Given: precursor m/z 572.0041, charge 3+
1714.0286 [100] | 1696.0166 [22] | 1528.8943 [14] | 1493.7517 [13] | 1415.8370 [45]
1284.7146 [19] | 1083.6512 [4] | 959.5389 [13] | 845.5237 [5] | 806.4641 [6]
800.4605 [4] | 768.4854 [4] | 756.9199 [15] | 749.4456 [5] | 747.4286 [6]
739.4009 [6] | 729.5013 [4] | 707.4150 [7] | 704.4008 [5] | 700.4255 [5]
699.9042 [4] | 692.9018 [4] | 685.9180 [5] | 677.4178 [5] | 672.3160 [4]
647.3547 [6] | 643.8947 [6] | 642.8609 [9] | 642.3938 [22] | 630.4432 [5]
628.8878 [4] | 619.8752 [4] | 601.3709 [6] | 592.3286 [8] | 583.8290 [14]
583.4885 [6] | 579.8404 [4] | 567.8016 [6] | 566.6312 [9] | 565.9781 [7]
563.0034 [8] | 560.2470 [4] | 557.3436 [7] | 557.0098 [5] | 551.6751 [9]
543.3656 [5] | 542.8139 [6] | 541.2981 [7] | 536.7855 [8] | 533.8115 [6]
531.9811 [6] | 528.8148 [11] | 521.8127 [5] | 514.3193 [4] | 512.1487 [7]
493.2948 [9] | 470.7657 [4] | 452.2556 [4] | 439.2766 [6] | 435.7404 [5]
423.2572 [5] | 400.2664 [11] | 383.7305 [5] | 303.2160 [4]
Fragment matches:
* 959.54 = y9
* 1528.89 = y15
* 642.39 = b6
* 1284.71 = b12
* 642.86 = b12 2+
* 699.90 = y14-NH3 2+
Likeliest peptide: K[+57.0215]LTGGKLDDVTVIVAK, probability 20%; else KLTGGK[+57.0215]LDDVTVIVAK, probability 10%
Observed mass: 1712.990 Da

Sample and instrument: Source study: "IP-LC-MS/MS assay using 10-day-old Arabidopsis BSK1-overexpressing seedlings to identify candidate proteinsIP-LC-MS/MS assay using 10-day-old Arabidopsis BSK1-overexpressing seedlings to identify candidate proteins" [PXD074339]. The sample derives from Arabidopsis thaliana. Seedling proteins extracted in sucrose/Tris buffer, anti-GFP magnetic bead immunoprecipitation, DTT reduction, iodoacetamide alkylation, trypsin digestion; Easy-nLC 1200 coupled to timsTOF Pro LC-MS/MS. Sample details: material: seedlings; time: 10 days; extract: anti-GFP immunoprecipitation. The proteins had been digested by trypsin. Spectra were recorded on timsTOF Pro using CID fragmentation.